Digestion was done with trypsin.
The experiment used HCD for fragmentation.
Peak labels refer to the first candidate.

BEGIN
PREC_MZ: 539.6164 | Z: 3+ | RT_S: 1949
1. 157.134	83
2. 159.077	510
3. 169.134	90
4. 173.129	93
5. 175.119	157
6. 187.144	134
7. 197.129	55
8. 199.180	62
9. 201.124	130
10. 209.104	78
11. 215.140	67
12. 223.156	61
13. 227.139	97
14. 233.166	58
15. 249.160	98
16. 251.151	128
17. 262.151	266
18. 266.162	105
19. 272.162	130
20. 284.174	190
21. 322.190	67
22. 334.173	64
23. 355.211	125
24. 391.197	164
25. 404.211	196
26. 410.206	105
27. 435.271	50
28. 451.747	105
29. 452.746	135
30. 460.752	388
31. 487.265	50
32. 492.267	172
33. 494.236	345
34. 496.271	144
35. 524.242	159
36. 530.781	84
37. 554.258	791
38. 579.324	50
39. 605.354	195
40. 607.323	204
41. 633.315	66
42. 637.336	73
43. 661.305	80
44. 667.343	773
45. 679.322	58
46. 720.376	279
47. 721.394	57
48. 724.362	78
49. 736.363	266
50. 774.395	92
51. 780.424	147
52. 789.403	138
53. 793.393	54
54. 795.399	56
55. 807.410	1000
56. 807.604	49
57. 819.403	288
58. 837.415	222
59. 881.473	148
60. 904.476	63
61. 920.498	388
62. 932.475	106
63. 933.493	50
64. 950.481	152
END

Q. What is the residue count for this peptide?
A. Peptide length = 13 residues.

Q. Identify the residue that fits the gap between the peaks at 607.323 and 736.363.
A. gap=129.040; residue=glutamate (E); residue mass=129.043

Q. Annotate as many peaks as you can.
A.
175.119 → y(1) +R
262.151 → y(2) +S
391.197 → y(3) +E
554.258 → y(4) +Y
667.343 → y(5) +I
334.173 → y(5)^2
780.424 → y(6) +I
881.473 → y(7) +T
251.151 → b(2) +HL
494.236 → b(4) +NE
607.323 → b(5) +L
736.363 → b(6) +E
837.415 → b(7) +T
819.403 → b(7)-H2O
410.206 → b(7)-H2O^2
223.156 → a(2)
579.324 → a(5)
187.144 → internal TI-CO
197.129 → internal TI-H2O
215.140 → internal TI

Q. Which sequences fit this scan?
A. HLNELETIIYESR
P(correct): 99%

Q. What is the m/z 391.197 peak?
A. The annotation at m/z 391.197 is y(3), which stands for the last 3 residues (ESR), charge 1+.

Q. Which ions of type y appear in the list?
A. y1, y2, y3, y4, y5, y6 and y7.